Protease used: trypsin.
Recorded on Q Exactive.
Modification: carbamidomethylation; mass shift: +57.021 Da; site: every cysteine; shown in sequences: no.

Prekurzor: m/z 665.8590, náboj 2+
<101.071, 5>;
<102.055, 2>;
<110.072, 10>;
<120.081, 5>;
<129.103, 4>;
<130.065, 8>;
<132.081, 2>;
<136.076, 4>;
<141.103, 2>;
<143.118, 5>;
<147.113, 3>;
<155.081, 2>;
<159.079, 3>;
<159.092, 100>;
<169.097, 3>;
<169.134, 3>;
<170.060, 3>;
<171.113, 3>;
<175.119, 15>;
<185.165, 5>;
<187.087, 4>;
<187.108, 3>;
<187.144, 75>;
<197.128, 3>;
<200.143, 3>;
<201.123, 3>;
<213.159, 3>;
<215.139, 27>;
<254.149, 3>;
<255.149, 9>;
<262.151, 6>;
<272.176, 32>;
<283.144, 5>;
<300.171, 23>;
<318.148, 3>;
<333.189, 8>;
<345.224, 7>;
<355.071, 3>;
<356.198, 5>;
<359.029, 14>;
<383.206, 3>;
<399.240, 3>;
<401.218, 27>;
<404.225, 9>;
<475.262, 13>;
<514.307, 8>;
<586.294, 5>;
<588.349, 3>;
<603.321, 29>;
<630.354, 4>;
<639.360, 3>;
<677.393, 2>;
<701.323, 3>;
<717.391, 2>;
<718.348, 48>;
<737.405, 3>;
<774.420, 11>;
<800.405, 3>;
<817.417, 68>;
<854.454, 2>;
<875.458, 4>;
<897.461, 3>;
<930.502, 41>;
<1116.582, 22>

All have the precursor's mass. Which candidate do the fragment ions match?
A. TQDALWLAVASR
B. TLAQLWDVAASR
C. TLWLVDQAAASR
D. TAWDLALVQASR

C
The counts of b and y ions that match are 3 for A, 6 for B, 13 for C and 3 for D.

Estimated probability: 0.99
Ion assignments: 175.119 [y1], 262.151 [y2], 333.189 [y3], 404.225 [y4], 475.262 [y5], 603.321 [y6], 718.348 [y7], 817.417 [y8], 930.502 [y9], 1116.582 [y10], 215.139 [b2], 401.218 [b3], 514.307 [b4], 586.294 [y6-NH3], 701.323 [y7-NH3], 197.128 [b2-H2O], 383.206 [b3-H2O], 187.144 [a2], 185.165 [int. LV-CO], 213.159 [int. LV], 272.176 [int. LW-CO], 300.171 [int. LW], 399.240 [int. WLV], 101.071 [immonium Q], 159.092 [immonium W]